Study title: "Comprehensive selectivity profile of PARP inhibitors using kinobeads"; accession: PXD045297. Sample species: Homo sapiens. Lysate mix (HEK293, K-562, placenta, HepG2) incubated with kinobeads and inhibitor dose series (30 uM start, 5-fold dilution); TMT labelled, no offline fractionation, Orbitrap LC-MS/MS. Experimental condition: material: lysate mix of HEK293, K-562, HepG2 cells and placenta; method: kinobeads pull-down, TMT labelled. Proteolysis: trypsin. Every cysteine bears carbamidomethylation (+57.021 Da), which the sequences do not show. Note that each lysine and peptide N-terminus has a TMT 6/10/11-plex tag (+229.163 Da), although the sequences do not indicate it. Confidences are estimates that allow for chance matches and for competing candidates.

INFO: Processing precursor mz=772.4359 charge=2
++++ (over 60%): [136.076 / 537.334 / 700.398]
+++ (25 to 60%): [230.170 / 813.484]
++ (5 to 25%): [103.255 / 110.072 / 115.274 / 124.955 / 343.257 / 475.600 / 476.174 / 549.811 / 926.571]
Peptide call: IGHYILGDTLGVG
Est. probability: 99%
Error: -2.4 ppm; Bonds covered: 6 of 12; Protein match: 5'-AMP-activated protein kinase catalytic subunit alpha-1 (PRKAA1, Q13131); Protein's organism: Homo sapiens; Order taken from the database: G2-H3, G7-D8, T9-G13
Matched peaks: b3 at 537.334; b4 at 700.398; Y immonium at 136.076; b5 at 813.484; whole tag at 230.170; b6 at 926.571; H immonium at 110.072; b8²⁺ at 549.811; b1 at 343.257